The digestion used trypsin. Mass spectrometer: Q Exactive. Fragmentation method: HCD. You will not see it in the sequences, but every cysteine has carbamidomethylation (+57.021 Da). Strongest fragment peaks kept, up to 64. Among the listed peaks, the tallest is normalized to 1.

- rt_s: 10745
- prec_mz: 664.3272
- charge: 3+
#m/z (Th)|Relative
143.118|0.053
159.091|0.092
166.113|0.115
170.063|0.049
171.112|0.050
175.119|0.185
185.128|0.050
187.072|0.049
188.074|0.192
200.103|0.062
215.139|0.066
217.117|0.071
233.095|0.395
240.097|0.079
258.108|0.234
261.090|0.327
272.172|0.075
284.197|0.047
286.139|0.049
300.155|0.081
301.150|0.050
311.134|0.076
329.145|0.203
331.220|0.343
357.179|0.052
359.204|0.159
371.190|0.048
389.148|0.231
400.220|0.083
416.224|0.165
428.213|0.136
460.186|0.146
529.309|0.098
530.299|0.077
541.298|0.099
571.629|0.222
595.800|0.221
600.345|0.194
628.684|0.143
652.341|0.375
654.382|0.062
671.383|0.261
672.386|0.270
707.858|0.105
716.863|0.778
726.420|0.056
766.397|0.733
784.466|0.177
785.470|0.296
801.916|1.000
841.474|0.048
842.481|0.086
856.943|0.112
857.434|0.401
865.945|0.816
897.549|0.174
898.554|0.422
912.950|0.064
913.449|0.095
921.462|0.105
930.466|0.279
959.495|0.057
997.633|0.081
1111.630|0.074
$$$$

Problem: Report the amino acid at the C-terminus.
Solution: R, that is, arginine.

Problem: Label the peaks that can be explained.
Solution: y_1 175.119, y_2 331.220, y_2^2+ 166.113, y_10^2+ 595.800, y_11^2+ 652.341, y_12^2+ 716.863, y_13^2+ 766.397, y_14^2+ 801.916, y_15^2+ 865.945, y_16^2+ 930.466, b_2 261.090, b_3 389.148, b_4 460.186, y_12-H2O^2+ 707.858, y_15-H2O^2+ 856.943, y_15-NH3^2+ 857.434, y_16-H2O^2+ 921.462, a_2 233.095, internal AV-CO 143.118, internal AV 171.112, internal LA 185.128, internal AD 187.072, internal QA 200.103, internal TL 215.139, internal AVE 300.155, internal LAAD 371.190

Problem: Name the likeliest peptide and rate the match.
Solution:
#1 MEQAVELMQETLAADRR (almost certain, 99%)
Further peaks fit a co-eluting peptide: AADAVLLAAIGSPR (2+), giving b_3 258.108, y_2 272.172, b_4 329.145, y_3 359.204, y_4 416.224, b_5 428.213, y_5 529.309, b_6 541.298, y_6 600.345, b_7 654.382, y_7 671.383, y_8 784.466, y_9 897.549